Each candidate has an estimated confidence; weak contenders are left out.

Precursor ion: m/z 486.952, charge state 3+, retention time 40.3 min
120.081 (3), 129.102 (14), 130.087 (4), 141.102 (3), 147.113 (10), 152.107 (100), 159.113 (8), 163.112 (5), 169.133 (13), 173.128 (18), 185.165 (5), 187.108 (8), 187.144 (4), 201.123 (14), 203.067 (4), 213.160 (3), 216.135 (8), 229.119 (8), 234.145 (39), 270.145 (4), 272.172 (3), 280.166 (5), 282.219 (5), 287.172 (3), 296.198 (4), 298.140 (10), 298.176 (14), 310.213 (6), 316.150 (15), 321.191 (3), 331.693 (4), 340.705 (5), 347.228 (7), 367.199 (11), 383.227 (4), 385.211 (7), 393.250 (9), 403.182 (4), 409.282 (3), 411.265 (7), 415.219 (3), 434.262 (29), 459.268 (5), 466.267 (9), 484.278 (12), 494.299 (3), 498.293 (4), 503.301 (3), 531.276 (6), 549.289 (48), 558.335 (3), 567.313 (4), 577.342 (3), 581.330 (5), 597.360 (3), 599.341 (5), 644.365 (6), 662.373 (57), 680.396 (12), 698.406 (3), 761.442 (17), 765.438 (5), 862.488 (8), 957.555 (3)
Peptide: VSTK[Crotonyl]LTVLDSLSK (prob. 99%)
Modified residues: crotonylation on K4
Calculated mass: 1457.8341 Da
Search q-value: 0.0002
Source protein: Phosphoglycerate kinase (pgk, Q8XD03)
Taxon: Escherichia coli
Measured neutral mass: 1457.834 Da
Residues whose order the peaks leave open: T3-K4
Ion assignments: y1-H2O+ = 129.102, y1-NH3+ = 130.087, y1+ = 147.113, a2+ = 159.113, int. TV-CO = 173.128, int. VL-CO = 185.165, b2+ = 187.108, int. TV = 201.123, int. DS = 203.067, int. VL = 213.160, y2-H2O+ = 216.135, int. LD = 229.119, y2+ = 234.145, b3-H2O+ = 270.145, int. TK[Crotonyl]-H2O = 280.166, int. K[Crotonyl]L-CO = 282.219, int. LDS-H2O = 298.140, int. TK[Crotonyl] = 298.176, int. K[Crotonyl]L = 310.213, int. LDS = 316.150, y6++ = 331.693, b6-H2O++ = 340.705, y3+ = 347.228, int. STK[Crotonyl]-H2O = 367.199, int. STK[Crotonyl] = 385.211, int. DSLS = 403.182, int. VLDS = 415.219, y4+ = 434.262, b4-H2O+ = 466.267, b4+ = 484.278, int. STK[Crotonyl]L = 498.293, y5-H2O+ = 531.276, y5+ = 549.289, y10-H2O++ = 577.342, b5+ = 597.360, y6-H2O+ = 644.365, y6+ = 662.373, y12++ = 680.396, b6+ = 698.406, y7+ = 761.442, y8+ = 862.488, y9-H2O+ = 957.555

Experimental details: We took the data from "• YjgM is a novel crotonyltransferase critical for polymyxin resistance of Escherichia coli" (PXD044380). The sample originates from Escherichia coli. Experimental condition: material: whole-cell protein; genotype: wild type; extract: crotonyl-lysine peptide enrichment. The peptides come from proteins digested with trypsin. Which instrument and fragmentation? Q Exactive and HCD.